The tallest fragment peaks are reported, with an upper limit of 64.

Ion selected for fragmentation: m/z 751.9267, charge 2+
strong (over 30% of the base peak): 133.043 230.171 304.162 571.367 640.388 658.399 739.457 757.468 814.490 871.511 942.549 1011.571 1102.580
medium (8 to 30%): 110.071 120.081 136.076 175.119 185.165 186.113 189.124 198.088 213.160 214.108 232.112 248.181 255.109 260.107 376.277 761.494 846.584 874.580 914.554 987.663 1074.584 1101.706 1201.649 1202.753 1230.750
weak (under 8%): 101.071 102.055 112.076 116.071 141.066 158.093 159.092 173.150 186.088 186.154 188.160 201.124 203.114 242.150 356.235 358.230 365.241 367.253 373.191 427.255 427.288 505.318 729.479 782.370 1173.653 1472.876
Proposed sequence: (+229.16)-IK(+100.02)SVGGAC(+57.02)VLVA
Reliability: strong
Modified residues: a TMT 6/10/11-plex tag on the N-terminus, succinylation on K2 and carbamidomethylation on C8
Elemental formula: C63[13C]4H116N15[15N]O20S
Calculated mass: 1501.8377 Da
Precursor error: +0.8 ppm
Explained intensity: 52%
Bond coverage: 9 of 11
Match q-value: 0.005
From protein: Large ribosomal subunit protein uL15 (RPL27A, P46776)
Taxon: Homo sapiens
Annotation: 189.12 (y2); 571.37 (b2); 658.40 (b3); 757.47 (b4); 814.49 (b5); 871.51 (b6); 942.55 (b7); 1102.58 (b8); 1201.65 (b9); 640.39 (b3-H2O); 739.46 (b4-H2O); 427.26 (b6-H2O^2); 914.55 (a7); 1074.58 (a8); 1173.65 (a9); 186.09 (internal GGA); 373.19 (internal C(+57.02)VL); 133.04 (immonium C(cam)); 230.17 (tag ion)

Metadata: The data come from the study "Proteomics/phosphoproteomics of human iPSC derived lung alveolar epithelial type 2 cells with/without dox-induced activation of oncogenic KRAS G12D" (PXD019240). Organism of origin: Homo sapiens. Peptides were generated by digestion with trypsin. Data were collected on Q Exactive HF-X. Peaks come from MaxQuant's processed lists, in which most multiply charged fragments are given as 1+.